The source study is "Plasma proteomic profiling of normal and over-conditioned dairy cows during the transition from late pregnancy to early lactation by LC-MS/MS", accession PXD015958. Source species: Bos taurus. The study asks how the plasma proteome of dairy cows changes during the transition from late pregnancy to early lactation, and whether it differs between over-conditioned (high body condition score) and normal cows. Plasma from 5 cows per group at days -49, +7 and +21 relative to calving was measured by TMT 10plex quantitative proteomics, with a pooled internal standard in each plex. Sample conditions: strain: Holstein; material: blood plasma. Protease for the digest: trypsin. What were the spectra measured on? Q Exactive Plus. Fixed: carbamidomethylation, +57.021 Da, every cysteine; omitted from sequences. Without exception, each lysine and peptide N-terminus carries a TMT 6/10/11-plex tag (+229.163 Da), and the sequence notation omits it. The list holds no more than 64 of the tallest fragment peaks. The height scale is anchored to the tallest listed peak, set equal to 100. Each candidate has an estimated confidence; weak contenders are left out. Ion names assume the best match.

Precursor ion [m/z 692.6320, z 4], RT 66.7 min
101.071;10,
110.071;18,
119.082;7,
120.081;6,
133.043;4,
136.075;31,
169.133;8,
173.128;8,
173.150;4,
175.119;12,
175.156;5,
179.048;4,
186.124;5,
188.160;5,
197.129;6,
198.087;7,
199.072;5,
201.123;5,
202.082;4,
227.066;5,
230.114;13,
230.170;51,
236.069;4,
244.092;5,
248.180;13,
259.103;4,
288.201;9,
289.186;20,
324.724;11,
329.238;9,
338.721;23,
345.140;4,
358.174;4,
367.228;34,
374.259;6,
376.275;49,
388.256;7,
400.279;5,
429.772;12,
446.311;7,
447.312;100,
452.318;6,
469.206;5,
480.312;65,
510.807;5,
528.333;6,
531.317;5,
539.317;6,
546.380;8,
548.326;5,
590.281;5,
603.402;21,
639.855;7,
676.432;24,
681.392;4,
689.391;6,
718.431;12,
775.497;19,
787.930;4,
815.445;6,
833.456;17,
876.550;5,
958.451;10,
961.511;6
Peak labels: none
Peptide: unknown
Precursor neutral mass: 2766.499 Da